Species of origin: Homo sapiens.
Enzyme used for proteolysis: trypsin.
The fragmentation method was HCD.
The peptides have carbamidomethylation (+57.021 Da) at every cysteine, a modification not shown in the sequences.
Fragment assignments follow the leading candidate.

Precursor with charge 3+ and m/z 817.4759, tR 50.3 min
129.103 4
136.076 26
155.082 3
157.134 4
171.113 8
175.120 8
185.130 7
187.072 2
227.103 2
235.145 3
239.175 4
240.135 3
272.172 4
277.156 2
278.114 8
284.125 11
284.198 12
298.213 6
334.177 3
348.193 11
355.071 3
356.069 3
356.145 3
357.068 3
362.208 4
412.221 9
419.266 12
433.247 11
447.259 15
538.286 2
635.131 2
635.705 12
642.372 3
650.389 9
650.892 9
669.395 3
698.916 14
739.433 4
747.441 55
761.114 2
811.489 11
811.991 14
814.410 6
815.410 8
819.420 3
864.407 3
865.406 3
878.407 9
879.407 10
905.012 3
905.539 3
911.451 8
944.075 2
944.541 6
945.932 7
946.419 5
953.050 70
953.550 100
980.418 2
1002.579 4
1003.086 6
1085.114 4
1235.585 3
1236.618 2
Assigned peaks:
y1: 175.120
y11²⁺: 650.389
y12²⁺: 698.916
y13²⁺: 747.441
y14²⁺: 811.489
y17²⁺: 953.050
y18²⁺: 1002.579
b2: 171.113
b3: 284.198
b4: 447.259
y17-NH3²⁺: 944.541
a4: 419.266
internal-PGE: 284.125
internal-AIY: 348.193
internal-PGEK: 412.221
imm. Y: 136.076
y11²⁺+i: 650.892
y14²⁺+i: 811.991
y17²⁺+i: 953.550
y18²⁺+i: 1003.086
Top candidate: VAIYVPGEKPPPPWAPPRLPLR (confidence 0.90)
Formula: C119H184N30O26; Monoisotopic mass: 2449.3998 Da; Intensity explained: 68%; Protein match: Protein phosphatase 1 regulatory subunit 15A (PPP1R15A, O75807); Protein positions: 509-530; Protein's organism: Homo sapiens; Measured neutral mass: 2449.406 Da